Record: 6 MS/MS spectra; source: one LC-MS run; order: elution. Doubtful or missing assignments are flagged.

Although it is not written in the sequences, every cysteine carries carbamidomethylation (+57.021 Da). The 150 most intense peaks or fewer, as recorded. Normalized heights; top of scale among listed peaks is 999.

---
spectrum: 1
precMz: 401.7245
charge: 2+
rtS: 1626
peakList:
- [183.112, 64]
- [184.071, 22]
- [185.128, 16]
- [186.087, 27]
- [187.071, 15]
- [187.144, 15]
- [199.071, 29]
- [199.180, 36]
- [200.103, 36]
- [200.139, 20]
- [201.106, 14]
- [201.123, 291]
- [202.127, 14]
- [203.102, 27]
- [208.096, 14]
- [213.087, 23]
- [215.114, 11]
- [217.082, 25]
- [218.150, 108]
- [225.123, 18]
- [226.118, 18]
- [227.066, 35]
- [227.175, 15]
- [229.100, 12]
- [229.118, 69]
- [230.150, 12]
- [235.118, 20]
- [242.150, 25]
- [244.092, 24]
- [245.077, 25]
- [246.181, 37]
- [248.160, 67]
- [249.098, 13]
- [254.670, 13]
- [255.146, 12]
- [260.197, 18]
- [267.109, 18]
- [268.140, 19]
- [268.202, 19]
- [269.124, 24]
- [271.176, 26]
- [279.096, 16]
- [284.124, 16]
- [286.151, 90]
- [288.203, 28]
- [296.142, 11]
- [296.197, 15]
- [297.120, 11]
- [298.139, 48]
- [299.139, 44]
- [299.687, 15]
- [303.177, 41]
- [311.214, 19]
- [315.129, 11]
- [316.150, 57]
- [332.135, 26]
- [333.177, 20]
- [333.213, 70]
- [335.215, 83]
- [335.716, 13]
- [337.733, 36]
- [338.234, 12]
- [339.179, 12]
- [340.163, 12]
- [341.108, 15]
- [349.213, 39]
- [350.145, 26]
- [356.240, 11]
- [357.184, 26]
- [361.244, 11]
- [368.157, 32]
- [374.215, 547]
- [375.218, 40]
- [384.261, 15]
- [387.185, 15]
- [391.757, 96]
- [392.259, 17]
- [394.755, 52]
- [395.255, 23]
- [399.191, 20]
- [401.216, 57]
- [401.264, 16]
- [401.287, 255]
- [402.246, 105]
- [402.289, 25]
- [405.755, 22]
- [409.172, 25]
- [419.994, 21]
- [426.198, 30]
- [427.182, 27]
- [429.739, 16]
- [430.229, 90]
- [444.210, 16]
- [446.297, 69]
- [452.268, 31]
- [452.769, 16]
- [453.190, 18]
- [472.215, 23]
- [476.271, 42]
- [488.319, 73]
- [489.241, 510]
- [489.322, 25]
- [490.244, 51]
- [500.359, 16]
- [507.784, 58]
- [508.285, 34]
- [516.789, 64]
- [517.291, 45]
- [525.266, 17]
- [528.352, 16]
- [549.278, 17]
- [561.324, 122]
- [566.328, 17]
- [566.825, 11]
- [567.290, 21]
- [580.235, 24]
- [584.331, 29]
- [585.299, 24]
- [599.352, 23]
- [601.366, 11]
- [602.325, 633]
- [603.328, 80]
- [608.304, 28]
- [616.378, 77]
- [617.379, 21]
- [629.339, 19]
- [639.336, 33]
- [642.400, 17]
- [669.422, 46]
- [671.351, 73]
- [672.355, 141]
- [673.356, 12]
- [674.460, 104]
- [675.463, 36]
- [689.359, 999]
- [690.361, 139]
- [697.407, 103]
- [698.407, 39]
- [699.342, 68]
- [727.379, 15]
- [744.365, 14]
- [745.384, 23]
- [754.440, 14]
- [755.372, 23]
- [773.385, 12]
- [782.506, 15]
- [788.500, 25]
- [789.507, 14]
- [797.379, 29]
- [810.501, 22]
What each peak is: 183.112 b2-H2O, 187.071 DA internal, 200.103 AQ internal, 201.123 b2, 202.127 b2 isotope, 229.118 LD internal, 286.151 y2-NH3, 296.197 b3-H2O, 298.139 SLD-H2O internal, 303.177 y2, 315.129 DAQ internal, 316.150 SLD internal, 357.184 y3-NH3, 374.215 y3, 375.218 y3 isotope, 387.185 SLDA internal, 472.215 y4-NH3, 489.241 y4, 490.244 y4 isotope, 585.299 y5-NH3, 602.325 y5, 603.328 y5 isotope, 671.351 y6-H2O, 689.359 y6, 690.361 y6 isotope
Sequence: LSLDAQR
Certainty: fairly high, 95%
Modified residues: none; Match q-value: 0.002; Protein: AAA+ ATPase domain-containing protein (CTHT_0001250, G0RZ07); Taxon: Chaetomium thermophilum; Neutral mass: 801.434 Da

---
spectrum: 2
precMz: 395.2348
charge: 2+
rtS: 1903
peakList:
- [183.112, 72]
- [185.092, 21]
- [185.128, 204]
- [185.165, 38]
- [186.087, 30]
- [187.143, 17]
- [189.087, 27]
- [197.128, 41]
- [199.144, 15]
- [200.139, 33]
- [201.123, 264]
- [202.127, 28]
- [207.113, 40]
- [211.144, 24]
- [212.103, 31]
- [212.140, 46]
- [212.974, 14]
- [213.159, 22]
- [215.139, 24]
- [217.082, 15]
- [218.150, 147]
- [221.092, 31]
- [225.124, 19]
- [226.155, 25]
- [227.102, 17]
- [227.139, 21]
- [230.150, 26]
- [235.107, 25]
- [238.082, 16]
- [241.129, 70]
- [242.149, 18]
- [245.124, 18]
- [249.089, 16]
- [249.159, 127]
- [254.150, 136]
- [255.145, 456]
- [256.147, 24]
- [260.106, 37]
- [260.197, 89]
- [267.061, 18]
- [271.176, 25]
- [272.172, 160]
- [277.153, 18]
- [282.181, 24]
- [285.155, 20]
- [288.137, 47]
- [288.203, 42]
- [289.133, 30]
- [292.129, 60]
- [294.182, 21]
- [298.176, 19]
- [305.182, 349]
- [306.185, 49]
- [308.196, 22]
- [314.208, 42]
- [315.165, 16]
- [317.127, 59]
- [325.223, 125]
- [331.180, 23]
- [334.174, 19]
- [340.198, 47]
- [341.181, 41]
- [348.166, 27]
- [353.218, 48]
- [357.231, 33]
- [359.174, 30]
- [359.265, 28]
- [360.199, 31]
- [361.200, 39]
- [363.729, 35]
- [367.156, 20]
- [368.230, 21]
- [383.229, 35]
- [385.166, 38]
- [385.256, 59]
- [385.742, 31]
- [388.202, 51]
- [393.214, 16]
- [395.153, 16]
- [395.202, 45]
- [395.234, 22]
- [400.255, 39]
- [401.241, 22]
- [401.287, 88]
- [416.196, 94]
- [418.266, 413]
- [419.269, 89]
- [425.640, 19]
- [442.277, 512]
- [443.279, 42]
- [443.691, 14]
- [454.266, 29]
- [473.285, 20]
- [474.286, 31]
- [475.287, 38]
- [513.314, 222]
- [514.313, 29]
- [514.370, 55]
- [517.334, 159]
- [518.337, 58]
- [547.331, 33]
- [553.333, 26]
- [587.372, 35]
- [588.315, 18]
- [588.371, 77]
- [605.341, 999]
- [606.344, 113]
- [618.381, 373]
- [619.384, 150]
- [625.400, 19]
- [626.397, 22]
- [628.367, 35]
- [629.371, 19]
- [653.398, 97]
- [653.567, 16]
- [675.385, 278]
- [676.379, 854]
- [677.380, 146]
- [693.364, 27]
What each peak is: 185.128 b2, 255.145 y2-NH3, 256.147 y2-NH3 isotope, 272.172 y2, 292.129 AYG internal, 334.174 YGL internal, 368.230 y3-NH3, 385.256 y3, 395.234 precursor 2+, 442.277 y4, 443.279 y4 isotope, 588.315 y5-NH3, 605.341 y5, 606.344 y5 isotope, 676.379 y6, 677.380 y6 isotope
Sequence: IAYGLPR
Certainty: fairly high, 85%
Modified residues: none; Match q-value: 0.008; Protein: Short-chain dehydrogenase/reductase-like protein (CTHT_0004550, G0RXW7); Taxon: Chaetomium thermophilum; Neutral mass: 788.455 Da

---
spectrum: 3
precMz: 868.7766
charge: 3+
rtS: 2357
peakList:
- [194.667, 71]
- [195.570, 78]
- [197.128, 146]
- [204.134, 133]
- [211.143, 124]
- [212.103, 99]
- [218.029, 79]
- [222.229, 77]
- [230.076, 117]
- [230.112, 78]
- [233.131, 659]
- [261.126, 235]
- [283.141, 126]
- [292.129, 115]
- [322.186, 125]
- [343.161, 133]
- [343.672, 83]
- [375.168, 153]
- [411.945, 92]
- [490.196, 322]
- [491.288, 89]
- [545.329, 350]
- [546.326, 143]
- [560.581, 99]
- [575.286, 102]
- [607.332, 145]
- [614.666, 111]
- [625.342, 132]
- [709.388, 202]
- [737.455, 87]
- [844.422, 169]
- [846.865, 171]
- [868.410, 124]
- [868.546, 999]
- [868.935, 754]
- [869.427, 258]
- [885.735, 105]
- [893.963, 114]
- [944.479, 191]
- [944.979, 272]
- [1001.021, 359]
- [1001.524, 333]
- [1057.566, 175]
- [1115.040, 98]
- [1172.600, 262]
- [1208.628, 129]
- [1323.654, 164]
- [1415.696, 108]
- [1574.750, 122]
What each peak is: no assignments
Sequence: unassigned
Neutral mass: 2603.308 Da

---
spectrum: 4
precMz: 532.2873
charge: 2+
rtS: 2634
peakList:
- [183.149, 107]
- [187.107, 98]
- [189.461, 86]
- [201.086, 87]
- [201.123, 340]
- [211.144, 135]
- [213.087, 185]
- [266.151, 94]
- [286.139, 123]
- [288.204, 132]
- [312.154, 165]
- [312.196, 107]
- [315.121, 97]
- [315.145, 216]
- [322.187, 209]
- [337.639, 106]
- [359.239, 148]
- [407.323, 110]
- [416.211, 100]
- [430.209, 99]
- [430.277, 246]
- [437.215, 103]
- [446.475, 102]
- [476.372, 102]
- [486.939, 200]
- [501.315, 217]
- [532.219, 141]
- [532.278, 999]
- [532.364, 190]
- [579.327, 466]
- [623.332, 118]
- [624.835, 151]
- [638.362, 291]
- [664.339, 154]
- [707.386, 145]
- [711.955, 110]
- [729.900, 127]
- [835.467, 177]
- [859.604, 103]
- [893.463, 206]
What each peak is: 322.187 y2, 579.327 y5, 707.386 y6, 893.463 y7
Sequence: GIWQSIGFR
Certainty: medium, 75%
Neutral mass: 1062.560 Da

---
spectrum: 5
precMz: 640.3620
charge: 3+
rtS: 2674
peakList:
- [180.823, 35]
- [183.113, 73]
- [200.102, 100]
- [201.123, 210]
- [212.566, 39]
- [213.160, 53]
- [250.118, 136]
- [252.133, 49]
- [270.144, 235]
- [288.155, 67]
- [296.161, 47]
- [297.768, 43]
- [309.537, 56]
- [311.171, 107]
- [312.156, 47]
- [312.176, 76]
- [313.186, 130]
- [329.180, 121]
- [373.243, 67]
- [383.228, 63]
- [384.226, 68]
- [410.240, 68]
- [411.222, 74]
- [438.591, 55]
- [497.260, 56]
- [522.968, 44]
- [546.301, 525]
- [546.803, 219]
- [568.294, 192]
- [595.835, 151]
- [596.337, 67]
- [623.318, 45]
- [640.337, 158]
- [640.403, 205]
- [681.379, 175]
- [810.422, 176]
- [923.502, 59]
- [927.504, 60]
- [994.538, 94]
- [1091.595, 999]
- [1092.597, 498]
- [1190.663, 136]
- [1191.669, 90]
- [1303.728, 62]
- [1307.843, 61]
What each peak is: no assignments
Sequence: no confident match
Neutral mass: 1918.064 Da

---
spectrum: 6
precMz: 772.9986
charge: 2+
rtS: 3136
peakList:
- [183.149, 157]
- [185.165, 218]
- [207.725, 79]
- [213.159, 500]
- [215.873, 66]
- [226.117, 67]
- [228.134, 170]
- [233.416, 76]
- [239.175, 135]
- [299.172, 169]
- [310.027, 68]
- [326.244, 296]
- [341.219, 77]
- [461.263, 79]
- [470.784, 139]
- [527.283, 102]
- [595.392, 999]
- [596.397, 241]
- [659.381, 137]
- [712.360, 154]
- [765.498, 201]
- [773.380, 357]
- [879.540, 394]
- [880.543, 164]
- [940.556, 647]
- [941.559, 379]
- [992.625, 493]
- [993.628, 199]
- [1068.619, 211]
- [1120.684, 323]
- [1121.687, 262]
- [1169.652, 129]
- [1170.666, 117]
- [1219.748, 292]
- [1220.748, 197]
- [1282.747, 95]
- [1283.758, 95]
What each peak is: 185.165 a2, 213.159 b2, 228.134 VQ internal, 326.244 b3, 341.219 IVQ internal, 595.392 y5, 596.397 y5 isotope, 765.498 y7, 879.540 y8, 880.543 y8 isotope, 992.625 y9, 993.628 y9 isotope, 1120.684 y10, 1121.687 y10 isotope, 1219.748 y11, 1220.748 y11 isotope
Sequence: VLIVQLNGLPPLIR
Certainty: high, 99%
Modified residues: none; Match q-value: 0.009; Protein: Vacuolar protein 8 (CTHT_0028960, G0S7V6); Taxon: Chaetomium thermophilum; Neutral mass: 1543.983 Da

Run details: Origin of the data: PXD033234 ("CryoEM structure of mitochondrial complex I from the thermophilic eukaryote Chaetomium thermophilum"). Origin (species): Thermochaetoides thermophila. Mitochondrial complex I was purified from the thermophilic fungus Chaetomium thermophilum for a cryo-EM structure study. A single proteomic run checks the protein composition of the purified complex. Conditions of this sample: material: purified mitochondrial complex I. For digestion, trypsin was used. For these measurements the instrument was Orbitrap Fusion Lumos and fragmentation was done by HCD.